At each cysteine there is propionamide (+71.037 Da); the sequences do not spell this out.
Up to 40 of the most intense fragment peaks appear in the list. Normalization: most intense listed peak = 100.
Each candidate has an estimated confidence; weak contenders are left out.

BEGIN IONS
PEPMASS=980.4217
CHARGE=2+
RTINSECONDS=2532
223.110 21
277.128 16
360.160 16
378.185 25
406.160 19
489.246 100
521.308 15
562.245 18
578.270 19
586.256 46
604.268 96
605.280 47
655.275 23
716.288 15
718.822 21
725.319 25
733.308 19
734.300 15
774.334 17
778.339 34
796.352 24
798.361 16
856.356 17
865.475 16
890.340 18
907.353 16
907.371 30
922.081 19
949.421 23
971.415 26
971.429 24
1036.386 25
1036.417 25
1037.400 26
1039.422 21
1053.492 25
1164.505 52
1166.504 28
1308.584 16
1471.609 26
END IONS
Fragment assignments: 378.185 -> b3-H2O | 406.160 -> internal-FEE | 489.246 -> y4 | 586.256 -> y5-H2O | 604.268 -> y5 | 716.288 -> y6-NH3 | 725.319 -> b6 | 733.308 -> y6 | 778.339 -> b7-H2O | 796.352 -> b7 | 856.356 -> y14^2 | 890.340 -> y7-NH3 | 907.353 -> y7 | 971.415 -> precursor-H2O^2 | 1036.386 -> y8 | 1053.492 -> b9 | 1164.505 -> y9 | 1471.609 -> b12
Sequence: FTFEEAAKECEN[Deamidated]QDAR
Assignment confidence: 98%
Formula: C82H122N22O32S | Calculated monoisotopic mass: 1958.8316 Da | Precursor mass error: -1.4 ppm | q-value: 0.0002 | Protein: Versican core protein (VCAN, P13611) | Location: 261-276 | Neutral mass: 1958.829 Da | Residues whose order the peaks leave open: F1-T2, F3-A6, Q13-R16

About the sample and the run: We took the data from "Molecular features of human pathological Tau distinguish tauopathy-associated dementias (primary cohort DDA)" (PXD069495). Source organism: Homo sapiens. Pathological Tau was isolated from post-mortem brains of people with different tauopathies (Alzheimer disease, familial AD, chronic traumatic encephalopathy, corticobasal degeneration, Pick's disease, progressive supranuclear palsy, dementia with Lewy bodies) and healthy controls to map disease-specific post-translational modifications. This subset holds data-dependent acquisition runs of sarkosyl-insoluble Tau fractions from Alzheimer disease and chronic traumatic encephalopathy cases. Sample details: material: cerebral cortex; clinical group: Alzheimer disease; extract: sarkosyl-insoluble fraction. enzyme=trypsin. These spectra were measured on timsTOF Pro.